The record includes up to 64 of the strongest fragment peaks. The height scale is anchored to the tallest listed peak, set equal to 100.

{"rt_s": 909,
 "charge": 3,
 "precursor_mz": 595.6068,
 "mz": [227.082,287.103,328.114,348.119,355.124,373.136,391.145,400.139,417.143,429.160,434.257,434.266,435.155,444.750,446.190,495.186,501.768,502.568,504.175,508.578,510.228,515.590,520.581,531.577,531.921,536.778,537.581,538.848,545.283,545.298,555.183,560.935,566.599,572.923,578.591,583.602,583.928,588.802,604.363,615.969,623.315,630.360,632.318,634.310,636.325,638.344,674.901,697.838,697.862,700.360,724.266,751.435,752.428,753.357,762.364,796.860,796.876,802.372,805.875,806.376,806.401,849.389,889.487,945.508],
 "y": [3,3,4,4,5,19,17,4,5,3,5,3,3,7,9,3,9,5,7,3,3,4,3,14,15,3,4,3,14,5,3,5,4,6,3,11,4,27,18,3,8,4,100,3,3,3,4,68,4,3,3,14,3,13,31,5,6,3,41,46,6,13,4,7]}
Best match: SSSEMSSSGGHFGLKMR, confident
Elemental formula: C72H117N23O26S2
Monoisotopic mass: 1783.7982 Da
Error: +0.2 ppm
Matched intensity: 73%
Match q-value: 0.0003
Protein: Seminal vesicle secretory protein 5 (Svs5, P30933)
Location: 85-101
Residues the ladder does not order: G13-L14, K15-R17
Peaks accounted for: 373.136 b4-H2O, 391.145 b4, 434.257 y3, 435.155 internal-SSEM, 444.750 y7 2+, 501.768 y9 2+, 504.175 b5-H2O, 508.578 y14 3+, 536.778 y10-NH3 2+, 545.283 y10 2+, 566.599 y16 3+, 588.802 y11 2+, 604.363 y5, 623.315 y12-H2O 2+, 632.318 y12 2+, 697.838 y13 2+, 751.435 y6, 753.357 y14-H2O 2+, 762.364 y14 2+, 796.860 b16-H2O 2+, 796.876 y15-H2O 2+, 805.875 y15 2+, 806.376 y15 2+ 13C, 849.389 y16 2+, 945.508 y8

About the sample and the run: The sample originates from Mus musculus. Recorded for this sample: material: muscle; extract: endogenous peptide extract. Data were acquired on peptides that had not been treated with a protease. Mass spectrometer used: timsTOF HT.